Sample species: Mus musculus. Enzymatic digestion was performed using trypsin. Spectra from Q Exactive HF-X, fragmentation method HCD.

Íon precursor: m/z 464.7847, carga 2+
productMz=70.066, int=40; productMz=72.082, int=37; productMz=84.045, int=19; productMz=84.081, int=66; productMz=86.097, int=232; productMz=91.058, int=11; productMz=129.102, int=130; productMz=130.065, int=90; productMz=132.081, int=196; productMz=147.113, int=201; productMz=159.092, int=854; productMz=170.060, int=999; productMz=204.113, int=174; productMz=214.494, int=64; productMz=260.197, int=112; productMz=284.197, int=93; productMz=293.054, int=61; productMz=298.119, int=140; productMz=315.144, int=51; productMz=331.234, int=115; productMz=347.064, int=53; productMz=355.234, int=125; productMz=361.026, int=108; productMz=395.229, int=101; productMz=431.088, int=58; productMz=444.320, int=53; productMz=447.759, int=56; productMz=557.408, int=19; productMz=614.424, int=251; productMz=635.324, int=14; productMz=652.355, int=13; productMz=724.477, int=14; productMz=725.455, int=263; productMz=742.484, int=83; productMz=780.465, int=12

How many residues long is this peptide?
8 amino acid residues.

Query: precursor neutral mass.
927.555 Da. Working: subtract the proton mass 1.00728 from the m/z, then multiply by 2.

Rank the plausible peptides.
1. WQGLLALK | 99%

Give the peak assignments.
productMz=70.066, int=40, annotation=?; productMz=72.082, int=37, annotation=?; productMz=84.045, int=19, annotation=Q-NH3 immonium; productMz=84.081, int=66, annotation=K-NH3 immonium; productMz=86.097, int=232, annotation=L/I immonium; productMz=91.058, int=11, annotation=?; productMz=129.102, int=130, annotation=y1-H2O; productMz=130.065, int=90, annotation=?; productMz=132.081, int=196, annotation=?; productMz=147.113, int=201, annotation=y1; productMz=159.092, int=854, annotation=W immonium; productMz=170.060, int=999, annotation=?; productMz=204.113, int=174, annotation=?; productMz=214.494, int=64, annotation=?; productMz=260.197, int=112, annotation=y2; productMz=284.197, int=93, annotation=int. GLL; productMz=293.054, int=61, annotation=?; productMz=298.119, int=140, annotation=b2-NH3; productMz=315.144, int=51, annotation=b2; productMz=331.234, int=115, annotation=y3; productMz=347.064, int=53, annotation=?; productMz=355.234, int=125, annotation=int. GLLA; productMz=361.026, int=108, annotation=?; productMz=395.229, int=101, annotation=?; productMz=431.088, int=58, annotation=?; productMz=444.320, int=53, annotation=y4; productMz=447.759, int=56, annotation=?; productMz=557.408, int=19, annotation=y5; productMz=614.424, int=251, annotation=y6; productMz=635.324, int=14, annotation=?; productMz=652.355, int=13, annotation=?; productMz=724.477, int=14, annotation=?; productMz=725.455, int=263, annotation=y7-NH3; productMz=742.484, int=83, annotation=y7; productMz=780.465, int=12, annotation=?